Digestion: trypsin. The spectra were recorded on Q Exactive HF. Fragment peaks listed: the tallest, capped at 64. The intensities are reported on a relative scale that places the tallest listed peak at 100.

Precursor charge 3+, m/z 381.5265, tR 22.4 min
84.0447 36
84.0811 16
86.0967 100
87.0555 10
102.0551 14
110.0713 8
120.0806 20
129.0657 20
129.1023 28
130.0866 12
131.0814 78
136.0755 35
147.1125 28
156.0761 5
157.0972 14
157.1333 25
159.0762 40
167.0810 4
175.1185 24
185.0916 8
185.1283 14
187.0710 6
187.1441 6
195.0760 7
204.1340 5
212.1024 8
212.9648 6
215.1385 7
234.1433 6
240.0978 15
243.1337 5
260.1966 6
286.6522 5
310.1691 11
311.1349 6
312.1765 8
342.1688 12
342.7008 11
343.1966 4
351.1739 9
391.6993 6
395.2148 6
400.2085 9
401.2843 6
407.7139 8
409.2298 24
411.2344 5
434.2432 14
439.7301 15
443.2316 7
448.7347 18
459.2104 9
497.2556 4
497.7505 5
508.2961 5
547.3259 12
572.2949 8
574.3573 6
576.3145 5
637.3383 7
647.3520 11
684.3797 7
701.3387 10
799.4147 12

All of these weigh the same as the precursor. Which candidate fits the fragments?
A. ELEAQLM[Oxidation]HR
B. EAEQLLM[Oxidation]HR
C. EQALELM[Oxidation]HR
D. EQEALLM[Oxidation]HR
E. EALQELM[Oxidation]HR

Answer: C

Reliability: 99%
Interpreted peaks:
imm E-H2O: 84.0447
imm L/I: 86.0967
a1: 102.0551
imm H: 110.0713
y1: 175.1185
b2-H2O: 240.0978
y4++: 286.6522
b3-H2O: 311.1349
y2: 312.1765
y5-H2O++: 342.1688
y5++: 351.1739
y3-CH4SO: 395.2148
y6++: 407.7139
y7-CH4SO++: 411.2344
y7++: 443.2316
y3: 459.2104
y4-CH4SO: 508.2961
y4: 572.2949
y5-CH4SO: 637.3383
y5: 701.3387